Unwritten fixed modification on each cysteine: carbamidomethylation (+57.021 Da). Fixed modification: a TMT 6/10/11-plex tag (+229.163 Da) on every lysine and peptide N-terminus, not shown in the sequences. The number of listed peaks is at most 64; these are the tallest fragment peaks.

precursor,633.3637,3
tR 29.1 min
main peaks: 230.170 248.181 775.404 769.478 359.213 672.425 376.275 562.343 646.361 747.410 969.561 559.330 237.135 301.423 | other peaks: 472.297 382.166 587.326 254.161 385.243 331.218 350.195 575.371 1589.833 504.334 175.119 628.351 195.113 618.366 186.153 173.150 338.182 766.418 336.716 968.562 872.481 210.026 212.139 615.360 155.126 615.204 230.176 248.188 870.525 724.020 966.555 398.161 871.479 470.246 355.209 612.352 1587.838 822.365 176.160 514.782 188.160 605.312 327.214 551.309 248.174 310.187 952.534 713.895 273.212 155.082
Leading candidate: ELSSEPRTPPAQK
Conf.: confident
Alternatives: none in contention
Mods: only the fixed ones | Formula: C77[13C]8H142N20[15N]2O26 | Calculated monoisotopic mass: 1897.0675 Da | Precursor mass error: +0.9 ppm | Matched intensity: 58% | Bond coverage: 11 of 12 | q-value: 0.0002 | From protein: Microtubule-associated protein 1A (Map1a, Q9QYR6) | Organism: Mus musculus
Assigned peaks: 230.170: intact tag | 775.404: b(5) | 769.478: y(5) | 359.213: b(1) | 672.425: y(4) | 376.275: y(1) | 562.343: y(8)++ | 646.361: b(4) | 747.410: a(5) | 559.330: b(3) | 472.297: b(2) | 254.161: PR internal | 385.243: y(5)++ | 331.218: a(1) | 575.371: y(3) | 504.334: y(2) | 628.351: b(4)-H2O | 195.113: PP internal | 618.366: a(4) | 336.716: y(4)++ | 870.525: y(6) | 355.209: PRT internal | 514.782: b(7)++ | 713.895: y(11)++

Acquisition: Biological source: Mus musculus. Experimental condition: run type: fraction series; material: hippocampus; time: 12 months of age; extract: RIPA-insoluble fraction (8 M urea, 2% SDS); tmt mix: wild type and N40K transgenic; fraction: 36. Digested with trypsin. Spectra were recorded on Q Exactive HF using HCD fragmentation.